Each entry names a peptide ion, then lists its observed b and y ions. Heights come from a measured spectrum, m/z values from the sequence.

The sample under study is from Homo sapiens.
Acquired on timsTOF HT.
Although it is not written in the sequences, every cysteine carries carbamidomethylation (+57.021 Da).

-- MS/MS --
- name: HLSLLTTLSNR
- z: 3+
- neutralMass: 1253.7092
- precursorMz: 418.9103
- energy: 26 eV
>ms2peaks
> 251.150 30.1 = b2
> 338.182 60.2 = b3
> 376.194 100.0 = y3
> 451.266 50.4 = b4
> 489.278 52.1 = y4
> 564.350 35.8 = b5
> 590.326 77.2 = y5
> 691.373 28.5 = y6
> 766.446 25.2 = b7

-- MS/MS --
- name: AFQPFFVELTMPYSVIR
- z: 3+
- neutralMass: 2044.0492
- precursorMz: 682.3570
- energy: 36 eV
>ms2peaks
> 367.713 38.1 = y6²⁺
> 474.303 38.1 = y4
> 591.293 37.3 = b5
> 637.367 100.0 = y5
> 734.420 36.5 = y6
> 966.472 22.9 = b8
> 966.508 34.7 = y8

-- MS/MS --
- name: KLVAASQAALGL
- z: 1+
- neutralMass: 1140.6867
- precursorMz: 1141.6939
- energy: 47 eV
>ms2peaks
> 483.329 67.4 = b5
> 570.361 38.2 = b6
> 698.420 100.0 = b7
> 769.457 61.8 = b8
> 840.494 74.2 = b9
> 953.578 58.4 = b10
> 1010.599 32.6 = b11

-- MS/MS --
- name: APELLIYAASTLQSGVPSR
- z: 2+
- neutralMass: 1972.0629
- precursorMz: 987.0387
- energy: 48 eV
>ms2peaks
> 359.204 59.1 = y3
> 411.224 63.6 = b4
> 524.308 100.0 = b5
> 637.392 59.1 = b6
> 1102.585 56.8 = y11
> 1449.770 69.3 = y14

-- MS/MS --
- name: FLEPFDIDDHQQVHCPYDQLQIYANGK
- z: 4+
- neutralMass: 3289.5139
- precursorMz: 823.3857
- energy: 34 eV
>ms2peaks
> 261.160 30.2 = b2
> 276.642 37.8 = y5²⁺
> 318.177 22.5 = y3
> 389.214 25.7 = y4
> 390.202 100.0 = b3
> 397.214 32.9 = y7²⁺
> 517.785 30.2 = y9²⁺
> 552.278 58.1 = y5
> 575.299 23.9 = y10²⁺
> 634.324 41.0 = b5
> 665.362 32.9 = y6
> 679.307 31.1 = b11²⁺
> 705.357 32.0 = y12²⁺
> 793.420 22.1 = y7
> 853.901 34.7 = y14²⁺
> 861.400 32.0 = b14²⁺
> 862.435 20.3 = b7
> 1034.563 27.9 = y9
> 1071.473 16.2 = b17²⁺
> 1092.488 11.3 = b9
> 1149.590 13.1 = y10
> 1193.016 48.2 = b19²⁺
> 1249.558 26.1 = b20²⁺
> 1313.587 28.8 = b21²⁺
> 1329.106 13.1 = y22²⁺

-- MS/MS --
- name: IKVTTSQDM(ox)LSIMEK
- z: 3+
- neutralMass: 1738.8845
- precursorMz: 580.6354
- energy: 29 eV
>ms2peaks
> 341.255 37.0 = b3
> 407.196 50.4 = y3
> 434.219 33.1 = y7²⁺
> 437.237 87.4 = b8²⁺
> 442.302 25.2 = b4
> 510.755 63.8 = b9²⁺
> 520.280 74.0 = y4
> 543.350 30.7 = b5
> 555.762 95.3 = y9²⁺
> 599.278 19.7 = y10²⁺
> 607.312 100.0 = y5
> 630.382 59.0 = b6
> 720.396 40.9 = y6
> 873.468 26.0 = b8
> 982.458 52.7 = y8
> 1110.517 33.9 = y9
> 1464.744 24.4 = b13

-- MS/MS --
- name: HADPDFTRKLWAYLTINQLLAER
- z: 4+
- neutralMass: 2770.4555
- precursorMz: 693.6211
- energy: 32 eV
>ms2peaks
> 324.130 37.8 = b3
> 421.183 27.6 = b4
> 478.780 68.0 = y8²⁺
> 488.283 46.1 = y4
> 536.210 57.7 = b5
> 585.846 100.0 = y10²⁺
> 601.367 42.9 = y5
> 683.278 24.4 = b6
> 729.425 57.0 = y6
> 801.397 39.1 = b13²⁺
> 843.468 65.4 = y7
> 908.462 39.1 = b15²⁺
> 956.552 44.9 = y8
> 965.005 42.3 = b16²⁺
> 1057.600 28.9 = y9
> 1086.055 61.5 = b18²⁺

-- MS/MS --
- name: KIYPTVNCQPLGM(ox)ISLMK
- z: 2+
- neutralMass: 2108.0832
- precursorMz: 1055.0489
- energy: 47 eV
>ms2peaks
> 405.250 100.0 = b3
> 478.269 74.4 = y4
> 591.353 55.8 = y5
> 702.419 53.5 = b6
> 1005.547 36.0 = y9
> 1104.551 44.2 = b9

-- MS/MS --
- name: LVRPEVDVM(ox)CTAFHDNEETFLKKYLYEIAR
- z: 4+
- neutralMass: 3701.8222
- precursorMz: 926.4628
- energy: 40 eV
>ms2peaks
> 369.261 31.9 = b3
> 488.283 48.6 = y4
> 528.281 59.0 = b9²⁺
> 528.298 50.7 = y8²⁺
> 592.345 41.7 = y9²⁺
> 595.356 39.6 = b5
> 648.887 46.5 = y10²⁺
> 651.346 61.1 = y5
> 658.820 38.9 = b11²⁺
> 694.339 40.3 = b12²⁺
> 694.425 20.1 = b6
> 764.430 40.3 = y6
> 772.945 41.0 = y12²⁺
> 809.452 40.3 = b7
> 836.403 47.9 = b14²⁺
> 837.467 52.1 = y13²⁺
> 893.916 74.3 = b15²⁺
> 901.988 29.9 = y14²⁺
> 908.520 24.3 = b8
> 927.493 45.1 = y7
> 950.938 23.6 = b16²⁺
> 1015.459 72.9 = b17²⁺
> 1016.523 100.0 = y16²⁺
> 1055.555 22.9 = b9
> 1055.588 47.9 = y8
> 1079.980 42.4 = b18²⁺
> 1085.052 89.6 = y17²⁺
> 1130.504 68.8 = b19²⁺
> 1158.587 34.7 = y18²⁺
> 1183.683 40.3 = y9
> 1194.105 45.1 = y19²⁺
> 1204.038 41.7 = b20²⁺
> 1260.580 68.8 = b21²⁺
> 1296.767 27.8 = y10
> 1324.628 67.4 = b22²⁺
> 1324.644 70.8 = y21²⁺